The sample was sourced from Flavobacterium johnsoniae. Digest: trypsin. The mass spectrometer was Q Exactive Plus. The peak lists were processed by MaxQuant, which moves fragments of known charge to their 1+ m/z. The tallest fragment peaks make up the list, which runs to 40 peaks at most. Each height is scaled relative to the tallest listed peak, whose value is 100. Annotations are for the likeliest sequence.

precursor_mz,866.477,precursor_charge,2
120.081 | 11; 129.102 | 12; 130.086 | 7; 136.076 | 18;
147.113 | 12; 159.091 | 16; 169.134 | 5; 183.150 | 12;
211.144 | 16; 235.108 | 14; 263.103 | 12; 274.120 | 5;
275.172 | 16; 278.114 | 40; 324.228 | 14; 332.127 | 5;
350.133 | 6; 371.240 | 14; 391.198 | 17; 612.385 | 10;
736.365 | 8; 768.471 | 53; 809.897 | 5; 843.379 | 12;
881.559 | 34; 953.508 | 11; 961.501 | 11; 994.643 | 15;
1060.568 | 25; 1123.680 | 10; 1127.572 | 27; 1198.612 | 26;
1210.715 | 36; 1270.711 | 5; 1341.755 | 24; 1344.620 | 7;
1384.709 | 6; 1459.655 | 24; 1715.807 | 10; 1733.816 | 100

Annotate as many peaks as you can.
y7 = 768.471; b2 = 278.114; y11 = 1210.715; y8 = 881.559; y12 = 1341.755; imm(Y) = 136.076; b3 = 391.198; y9 = 994.643; y3 = 371.240; y5 = 612.385; y10 = 1123.680

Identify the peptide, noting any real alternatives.
YNIMSEILGVQIPVR
Conf.: confident